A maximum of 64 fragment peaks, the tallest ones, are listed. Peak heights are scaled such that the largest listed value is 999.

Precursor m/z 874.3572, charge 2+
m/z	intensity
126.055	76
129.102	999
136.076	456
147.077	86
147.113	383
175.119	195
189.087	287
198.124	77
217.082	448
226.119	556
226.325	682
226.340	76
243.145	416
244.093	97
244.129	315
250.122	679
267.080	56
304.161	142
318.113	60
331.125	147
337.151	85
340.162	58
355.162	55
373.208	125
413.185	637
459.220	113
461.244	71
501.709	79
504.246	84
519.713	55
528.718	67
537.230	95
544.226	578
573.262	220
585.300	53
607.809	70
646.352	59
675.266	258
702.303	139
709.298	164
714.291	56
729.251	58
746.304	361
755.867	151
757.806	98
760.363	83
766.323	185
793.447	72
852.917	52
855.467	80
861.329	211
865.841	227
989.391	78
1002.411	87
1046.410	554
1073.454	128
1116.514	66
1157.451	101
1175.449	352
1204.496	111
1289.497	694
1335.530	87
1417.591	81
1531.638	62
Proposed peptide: SENKNEGQDAMMYCK - 99%
Molecular formula: C69H110N20O27S3
Calculated mass: 1746.7011 Da
Mass error: -0.7 ppm
Matched intensity: 73%
Bond coverage: 13 of 14
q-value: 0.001
Observed mass: 1746.700 Da
Assigned peaks:
147.113 → y1
250.122 → y2
413.185 → y3
544.226 → y4
675.266 → y5
746.304 → y6
861.329 → y7
989.391 → y8
1046.410 → y9
1175.449 → y10
1289.497 → y11
1417.591 → y12
709.298 → y12++
1531.638 → y13
766.323 → y13++
217.082 → b2
331.125 → b3
459.220 → b4
573.262 → b5
702.303 → b6
1002.411 → b9
501.709 → b9++
1073.454 → b10
537.230 → b10++
1204.496 → b11
1335.530 → b12
129.102 → y1-H2O
1157.451 → y10-H2O
757.806 → y13-NH3++
528.718 → b10-NH3++
189.087 → a2
865.841 → precursor-NH3++
243.145 → internal-NK
244.093 → internal-EN
267.080 → internal-YC
318.113 → internal-DAM
136.076 → immonium Y

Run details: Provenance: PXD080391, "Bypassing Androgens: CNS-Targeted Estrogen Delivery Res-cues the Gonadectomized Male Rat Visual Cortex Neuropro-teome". In terms of species, the sample is from Rattus norvegicus. The study asks how androgen deprivation by orchiectomy changes the visual cortex proteome of male Brown Norway rats. It also tests whether brain-targeted estradiol delivery from DHED prodrug eye drops reverses these changes. The discovery comparison is intact (naive) versus orchiectomized rats, n=5 each; a second set compares orchiectomized rats given DHED or vehicle eye drops for 21 days. Conditions of this sample: strain: Brown Norway; material: visual cortex. The proteins were cleaved with trypsin. Instrument: Orbitrap Exploris 480.